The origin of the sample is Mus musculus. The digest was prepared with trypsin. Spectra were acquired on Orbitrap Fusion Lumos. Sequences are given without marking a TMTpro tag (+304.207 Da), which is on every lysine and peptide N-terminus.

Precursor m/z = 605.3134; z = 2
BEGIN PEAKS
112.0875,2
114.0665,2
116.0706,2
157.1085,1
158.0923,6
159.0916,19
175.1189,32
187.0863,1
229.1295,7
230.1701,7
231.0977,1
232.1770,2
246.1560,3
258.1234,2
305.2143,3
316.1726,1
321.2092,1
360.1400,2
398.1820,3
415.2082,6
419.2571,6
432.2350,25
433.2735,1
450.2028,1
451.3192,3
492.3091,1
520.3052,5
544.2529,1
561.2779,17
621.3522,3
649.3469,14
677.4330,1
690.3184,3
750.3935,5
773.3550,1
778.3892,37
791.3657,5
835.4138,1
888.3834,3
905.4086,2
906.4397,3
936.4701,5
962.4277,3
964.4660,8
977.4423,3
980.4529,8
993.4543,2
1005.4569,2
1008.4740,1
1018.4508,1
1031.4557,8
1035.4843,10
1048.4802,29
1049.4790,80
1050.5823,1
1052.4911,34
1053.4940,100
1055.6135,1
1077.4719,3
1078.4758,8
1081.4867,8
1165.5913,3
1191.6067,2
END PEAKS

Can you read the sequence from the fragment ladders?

Precursor record: m/z 605.3134 | charge 2+ | neutral mass 1208.612 Da.

Beginning at water plus a proton (19.018), read the y ions from the C-terminus:
y1 175.1189: +156.1011 = R
y2 246.1560: +71.0371 = A
y3 432.2350: +186.0790 = W
y4 561.2779: +129.0429 = E
y5 690.3184: +129.0405 = E
y6 791.3657: +101.0473 = T
Delta (MH+ - last y): 418.25 = N with the terminal +304.21

b ladder, read from the N-terminal end, beginning with a proton (1.007):
b1 419.2571: +418.2498 = N with the terminal +304.21
b2 520.3052: +101.0481 = T
b3 649.3469: +129.0417 = E
b4 778.3892: +129.0423 = E
b5 964.4660: +186.0768 = W
Last b -> MH+ - H2O (whole peptide): 227.14 = a mass that would fit A + R, or L/I + N, or Q + V

The peptide in the match is NTEEWAR, at 1208.611 Da by calculation.

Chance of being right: 99%
Peaks accounted for:
b4: 778.39
y1: 175.12
y3: 432.24
imm W: 159.09
y4: 561.28
b3: 649.35
b5: 964.47
y2-NH3: 229.13
b1: 419.26
y3-NH3: 415.21
y1-NH3: 158.09
b2: 520.31
a4: 750.39
y6: 791.37
a5: 936.47
y2: 246.16
a3: 621.35
whole tag: 305.21
y5: 690.32
imm R-NH3: 112.09
int(TEE): 360.14
y4-NH3: 544.25
y1-H2O: 157.11
a2: 492.31
y6-H2O: 773.36